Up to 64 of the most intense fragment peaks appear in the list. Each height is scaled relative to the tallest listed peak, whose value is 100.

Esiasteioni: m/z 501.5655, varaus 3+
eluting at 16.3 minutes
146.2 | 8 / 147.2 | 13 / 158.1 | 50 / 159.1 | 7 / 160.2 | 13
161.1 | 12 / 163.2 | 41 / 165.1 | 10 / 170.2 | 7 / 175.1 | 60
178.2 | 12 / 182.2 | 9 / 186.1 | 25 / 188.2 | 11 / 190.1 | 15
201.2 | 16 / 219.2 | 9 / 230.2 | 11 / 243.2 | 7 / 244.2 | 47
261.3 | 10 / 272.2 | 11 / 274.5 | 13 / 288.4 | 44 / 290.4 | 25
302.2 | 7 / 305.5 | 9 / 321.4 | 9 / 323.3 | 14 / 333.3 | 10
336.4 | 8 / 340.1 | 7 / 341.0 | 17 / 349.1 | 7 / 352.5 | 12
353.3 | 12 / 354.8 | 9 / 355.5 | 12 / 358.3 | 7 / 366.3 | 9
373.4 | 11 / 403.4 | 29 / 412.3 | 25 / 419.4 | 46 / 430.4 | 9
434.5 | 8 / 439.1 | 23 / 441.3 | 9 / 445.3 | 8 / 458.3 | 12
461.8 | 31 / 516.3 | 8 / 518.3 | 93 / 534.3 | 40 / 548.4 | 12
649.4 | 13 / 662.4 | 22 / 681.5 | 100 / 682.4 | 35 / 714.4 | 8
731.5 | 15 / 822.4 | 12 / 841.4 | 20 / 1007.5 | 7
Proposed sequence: [+304.2054]-NDQC[+57.0215]YDDIR
Certainty: 0.99
Chemical formula: C54[13C]7H95N18[15N]O23S; Bond coverage: 7 of 8; Protein: Coronin (Coro1c, A6J220); Residues whose order the peaks leave open: D2-Q3
Assigned peaks: [(681.5, "y(5)"), (518.3, "y(4)"), (175.1, "y(1)"), (158.1, "y(1)-NH3"), (419.4, "b(1)"), (288.4, "y(2)"), (682.4, "y(5) 13C"), (403.4, "y(3)"), (662.4, "b(3)"), (841.4, "y(6)"), (822.4, "b(4)"), (516.3, "b(2)-H2O")]

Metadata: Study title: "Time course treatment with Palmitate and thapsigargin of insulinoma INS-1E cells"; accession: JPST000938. Sample origin: Rattus rattus. Sample details: material: INS-1E insulinoma cells; strain: INS-1E. Protease used: trypsin. Fragmentation was carried out by CID, with LTQ Orbitrap Velos as the instrument. Fragment m/z values are accurate only to about 0.5.